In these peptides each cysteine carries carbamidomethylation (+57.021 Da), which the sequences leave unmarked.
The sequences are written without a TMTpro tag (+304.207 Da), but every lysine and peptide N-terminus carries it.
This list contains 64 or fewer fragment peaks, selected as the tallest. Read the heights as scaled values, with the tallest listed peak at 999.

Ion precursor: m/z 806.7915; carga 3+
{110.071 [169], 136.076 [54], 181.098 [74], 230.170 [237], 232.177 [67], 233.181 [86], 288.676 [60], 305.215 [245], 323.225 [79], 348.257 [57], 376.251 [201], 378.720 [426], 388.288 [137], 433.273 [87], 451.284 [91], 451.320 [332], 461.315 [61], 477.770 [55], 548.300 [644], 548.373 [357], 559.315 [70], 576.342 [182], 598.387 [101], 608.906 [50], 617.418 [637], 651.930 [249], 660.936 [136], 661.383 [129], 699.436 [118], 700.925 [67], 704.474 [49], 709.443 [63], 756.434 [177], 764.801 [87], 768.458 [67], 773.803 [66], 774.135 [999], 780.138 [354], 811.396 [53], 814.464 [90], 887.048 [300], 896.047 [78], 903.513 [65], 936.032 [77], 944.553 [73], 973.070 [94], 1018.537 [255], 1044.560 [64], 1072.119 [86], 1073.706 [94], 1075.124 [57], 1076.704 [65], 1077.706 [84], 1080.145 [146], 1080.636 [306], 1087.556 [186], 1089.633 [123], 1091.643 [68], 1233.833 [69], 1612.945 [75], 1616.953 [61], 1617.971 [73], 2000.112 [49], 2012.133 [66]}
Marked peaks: 305.22 tag ion; 348.26 a1; 376.25 b1; 433.27 b2; 451.32 y1; 548.30 b3; 548.37 y2; 608.91 y5-NH3^2+; 617.42 y5^2+; 651.93 y6-H3PO4^2+; 661.38 b4; 700.93 y6^2+; 704.47 y3; 709.44 y7-H3PO4^2+; 774.14 p-H3PO4^3+; 887.05 y10-H3PO4^2+; 903.51 b6; 936.03 y10^2+; 944.55 y11-H3PO4^2+; 973.07 y12-H3PO4^2+; 1018.54 b7; 1087.56 b8-H3PO4; 1233.83 y5
Ranked matches:
#1 AGDLLEDS[Phospho]PKRPK	0.99
PTMs: phosphorylation on S8 | Calculated mass: 2417.3501 Da | Backbone bonds with an ion: 10 of 12 | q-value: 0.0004 | From protein: Hepatoma-derived growth factor (HDGF, P51858) | Measured neutral mass: 2417.353 Da | Order taken from the database: L5-E6, P9-K10

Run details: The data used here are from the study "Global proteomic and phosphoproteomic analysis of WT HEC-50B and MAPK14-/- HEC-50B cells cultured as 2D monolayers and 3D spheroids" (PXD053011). Source species: Homo sapiens. Sample details: strain: HEC-50B; material: cells; time: 12 days culture; extract: phosphopeptides (Fe-NTA enrichment); mixed conditions: wild type and MAPK14 knockout, 2D monolayer and 3D spheroid; fraction: 2. Digestion protease: trypsin. Recorded with HCD fragmentation (instrument: Orbitrap Exploris 480).